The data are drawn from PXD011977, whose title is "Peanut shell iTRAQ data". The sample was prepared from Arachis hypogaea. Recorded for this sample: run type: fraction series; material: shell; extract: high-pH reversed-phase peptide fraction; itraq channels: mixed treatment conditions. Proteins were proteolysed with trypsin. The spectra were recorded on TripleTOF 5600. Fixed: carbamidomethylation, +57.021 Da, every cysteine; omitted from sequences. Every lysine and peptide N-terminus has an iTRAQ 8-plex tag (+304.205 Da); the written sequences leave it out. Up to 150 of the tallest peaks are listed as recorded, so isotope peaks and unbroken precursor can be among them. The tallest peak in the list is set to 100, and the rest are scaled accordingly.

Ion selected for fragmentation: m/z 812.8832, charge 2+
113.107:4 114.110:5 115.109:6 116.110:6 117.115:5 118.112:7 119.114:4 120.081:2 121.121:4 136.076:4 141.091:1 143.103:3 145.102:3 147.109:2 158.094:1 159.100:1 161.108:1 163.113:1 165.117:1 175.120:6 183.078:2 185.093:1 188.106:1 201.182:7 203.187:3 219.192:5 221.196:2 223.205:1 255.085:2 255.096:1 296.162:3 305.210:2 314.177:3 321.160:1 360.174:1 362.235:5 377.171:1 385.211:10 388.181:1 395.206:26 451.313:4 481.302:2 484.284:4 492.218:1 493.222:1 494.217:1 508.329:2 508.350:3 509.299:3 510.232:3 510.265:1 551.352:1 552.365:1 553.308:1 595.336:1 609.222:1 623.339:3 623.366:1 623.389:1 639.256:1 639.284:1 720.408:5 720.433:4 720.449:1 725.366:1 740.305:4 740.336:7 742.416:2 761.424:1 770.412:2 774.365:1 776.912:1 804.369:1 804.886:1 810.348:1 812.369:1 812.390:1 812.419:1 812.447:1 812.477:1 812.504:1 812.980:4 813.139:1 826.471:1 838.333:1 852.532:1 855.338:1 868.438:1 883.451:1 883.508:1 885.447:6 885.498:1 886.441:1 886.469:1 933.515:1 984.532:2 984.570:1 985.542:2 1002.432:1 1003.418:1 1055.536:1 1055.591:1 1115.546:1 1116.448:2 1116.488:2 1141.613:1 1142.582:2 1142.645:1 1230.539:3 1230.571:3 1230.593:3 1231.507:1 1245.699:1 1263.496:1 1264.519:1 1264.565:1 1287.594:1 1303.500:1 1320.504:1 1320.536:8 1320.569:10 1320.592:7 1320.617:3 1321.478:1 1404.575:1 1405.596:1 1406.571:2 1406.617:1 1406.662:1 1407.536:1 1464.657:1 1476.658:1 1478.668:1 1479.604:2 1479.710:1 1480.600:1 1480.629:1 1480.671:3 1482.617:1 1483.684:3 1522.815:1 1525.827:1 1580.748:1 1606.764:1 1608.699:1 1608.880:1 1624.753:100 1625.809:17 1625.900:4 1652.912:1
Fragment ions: tag reporter (113.107), tag reporter (114.110), tag reporter (115.109), tag reporter (116.110), tag reporter (117.115), tag reporter (118.112), tag reporter (119.114), tag reporter (121.121), immonium Y (136.076), y1-NH3 (158.094), y1 (175.120), y2-NH3 (321.160), b1 (362.235), y3 (395.206), a2 (481.302), y4-H2O (492.218), b2 (509.299), y4 (510.232), b3 (623.339), y5 (639.284), y6 (740.336), b4 (770.412), p-NH3(2+) (804.369), y7-NH3 (838.333), y7 (855.338), b5 (885.447), y8 (1002.432), b7 (1115.546), y9 (1116.448), b8 (1230.571), b9 (1287.594)
Sequences that fit:
* GFNFDTEDGYR (0.99)
Mods: only the fixed ones; Chemical formula: C65[13C]7H101N18[15N]O24; Error: +2.9 ppm; Share of listed intensity explained: 27%; Bonds covered: 10 of 10; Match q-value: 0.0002; Taxon: Arachis hypogaea; Order not shown by the fragments: none